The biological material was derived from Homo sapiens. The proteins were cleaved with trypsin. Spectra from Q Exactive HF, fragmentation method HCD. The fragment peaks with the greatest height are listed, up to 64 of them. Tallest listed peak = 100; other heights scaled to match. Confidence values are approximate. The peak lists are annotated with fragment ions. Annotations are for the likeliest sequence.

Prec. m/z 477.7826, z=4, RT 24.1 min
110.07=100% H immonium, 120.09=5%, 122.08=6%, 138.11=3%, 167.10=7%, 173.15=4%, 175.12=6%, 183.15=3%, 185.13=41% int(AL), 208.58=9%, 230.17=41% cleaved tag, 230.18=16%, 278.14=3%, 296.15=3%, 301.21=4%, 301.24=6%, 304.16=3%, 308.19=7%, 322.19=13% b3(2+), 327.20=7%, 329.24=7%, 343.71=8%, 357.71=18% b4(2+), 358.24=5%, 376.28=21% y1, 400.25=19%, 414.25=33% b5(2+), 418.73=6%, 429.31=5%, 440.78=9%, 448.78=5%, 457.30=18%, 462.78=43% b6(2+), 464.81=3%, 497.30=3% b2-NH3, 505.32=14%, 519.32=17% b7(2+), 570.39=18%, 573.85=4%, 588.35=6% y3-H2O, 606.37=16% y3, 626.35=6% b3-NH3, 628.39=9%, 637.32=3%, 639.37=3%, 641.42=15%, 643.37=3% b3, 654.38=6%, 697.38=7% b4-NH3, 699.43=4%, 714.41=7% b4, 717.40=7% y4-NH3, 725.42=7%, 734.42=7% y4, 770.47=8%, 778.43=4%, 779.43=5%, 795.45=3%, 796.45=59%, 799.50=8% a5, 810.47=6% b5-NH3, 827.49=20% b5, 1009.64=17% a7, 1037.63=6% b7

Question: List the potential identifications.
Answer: [TMT6plex]-RQEALPLHQETK[TMT6plex], 0.99